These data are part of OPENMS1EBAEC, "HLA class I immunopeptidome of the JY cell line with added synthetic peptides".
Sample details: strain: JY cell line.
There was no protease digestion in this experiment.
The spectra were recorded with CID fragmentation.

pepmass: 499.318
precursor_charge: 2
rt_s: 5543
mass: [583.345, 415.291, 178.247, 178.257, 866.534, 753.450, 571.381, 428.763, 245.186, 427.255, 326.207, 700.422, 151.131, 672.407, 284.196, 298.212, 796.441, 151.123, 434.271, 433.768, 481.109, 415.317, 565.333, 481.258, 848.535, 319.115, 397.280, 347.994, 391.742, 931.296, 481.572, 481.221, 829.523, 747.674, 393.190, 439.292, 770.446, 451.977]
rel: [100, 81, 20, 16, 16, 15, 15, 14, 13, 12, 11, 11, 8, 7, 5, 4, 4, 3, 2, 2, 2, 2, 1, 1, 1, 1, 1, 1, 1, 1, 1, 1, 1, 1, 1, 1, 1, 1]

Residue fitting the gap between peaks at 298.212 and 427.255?
A gap of 129.043 fits glutamate (E), residue mass 129.043.

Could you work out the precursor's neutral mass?
Neutral mass: 996.621 Da; formula: (m/z − 1.00728) × 2.

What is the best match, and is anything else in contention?
ALIEGVGILL
Chance of being right: 0.99
Other contenders: n/a

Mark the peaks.
- y2, 245.186
- GIL internal, 284.196
- b3, 298.212
- y4-H2O, 397.280
- y4, 415.291
- b4, 427.255
- b6-H2O, 565.333
- y6, 571.381
- b6, 583.345
- y7, 700.422
- b8, 753.450
- b9, 866.534

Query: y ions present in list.
y2, y4, y6 and y7.

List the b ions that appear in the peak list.
b3, b4, b6, b8 and b9.